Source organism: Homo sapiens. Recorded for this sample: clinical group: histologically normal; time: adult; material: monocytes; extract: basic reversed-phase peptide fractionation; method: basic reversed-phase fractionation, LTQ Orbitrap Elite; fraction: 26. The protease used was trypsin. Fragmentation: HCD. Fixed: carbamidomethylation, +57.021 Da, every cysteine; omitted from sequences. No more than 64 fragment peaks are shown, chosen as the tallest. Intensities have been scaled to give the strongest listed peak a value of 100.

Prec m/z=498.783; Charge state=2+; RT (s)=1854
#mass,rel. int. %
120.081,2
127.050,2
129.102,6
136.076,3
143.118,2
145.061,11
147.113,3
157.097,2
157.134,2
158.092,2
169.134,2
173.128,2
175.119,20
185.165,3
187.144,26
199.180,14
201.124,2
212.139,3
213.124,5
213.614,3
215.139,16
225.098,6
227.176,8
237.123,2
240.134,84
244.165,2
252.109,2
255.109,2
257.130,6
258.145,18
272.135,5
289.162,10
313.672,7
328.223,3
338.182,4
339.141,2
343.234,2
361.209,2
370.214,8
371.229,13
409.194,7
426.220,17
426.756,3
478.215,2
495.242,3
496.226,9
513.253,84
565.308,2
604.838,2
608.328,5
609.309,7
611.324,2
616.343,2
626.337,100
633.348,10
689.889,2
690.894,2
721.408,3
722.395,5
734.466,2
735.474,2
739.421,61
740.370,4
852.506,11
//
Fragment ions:
ion	m/z
b1+	145.06
y1-NH3+	158.09
int. LS-CO	173.13
y1+	175.12
int. LL-CO	199.18
int. LS	201.12
int. SH	225.10
int. LL	227.18
b2-H2O+	240.13
int. HN	252.11
y4++	257.13
b2+	258.15
y2-NH3+	272.14
y2+	289.16
y5++	313.67
int. LSH	338.18
int. SHN	339.14
a3+	343.23
y6-H2O++	361.21
y6++	370.21
b3+	371.23
y3-NH3+	409.19
y3+	426.22
y7++	426.76
y4-H2O+	495.24
y4-NH3+	496.23
y4+	513.25
y5-H2O+	608.33
y5-NH3+	609.31
y5+	626.34
y6-H2O+	721.41
y6-NH3+	722.40
y6+	739.42
y7+	852.51
ID: (+43.01)-TLLLSHNR
Conf.: confident
Modified residues: carbamylation on the N-terminus | Calculated monoisotopic mass: 995.5512 Da | Share of listed intensity explained: 82% | Observed mass: 995.551 Da